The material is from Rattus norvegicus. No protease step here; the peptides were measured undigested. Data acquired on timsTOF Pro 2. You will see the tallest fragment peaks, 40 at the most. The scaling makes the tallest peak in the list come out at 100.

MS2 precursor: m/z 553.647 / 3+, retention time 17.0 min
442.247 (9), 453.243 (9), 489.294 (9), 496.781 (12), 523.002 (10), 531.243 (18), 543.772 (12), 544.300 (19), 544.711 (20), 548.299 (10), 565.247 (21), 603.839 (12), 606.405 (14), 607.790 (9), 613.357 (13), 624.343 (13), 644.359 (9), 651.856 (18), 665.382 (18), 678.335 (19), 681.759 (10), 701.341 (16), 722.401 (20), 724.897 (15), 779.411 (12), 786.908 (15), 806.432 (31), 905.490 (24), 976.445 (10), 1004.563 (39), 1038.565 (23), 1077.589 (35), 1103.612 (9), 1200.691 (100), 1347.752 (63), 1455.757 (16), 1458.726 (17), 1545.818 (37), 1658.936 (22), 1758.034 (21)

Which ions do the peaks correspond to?
453.243: y(9)++
565.247: y(6)
665.382: y(13)-H2O++
678.335: y(7)
724.897: y(14)++
806.432: y(8)
905.490: y(9)
1004.563: y(10)
1103.612: y(11)
1200.691: y(12)
1347.752: y(13)
1545.818: y(15)
1658.936: p

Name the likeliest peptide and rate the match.
- LPTFPVVVKIGHAHSG, almost certain

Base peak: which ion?
mz=1200.691; ion=y(12); description=the last 12 residues (PVVVKIGHAHSG), charge 1+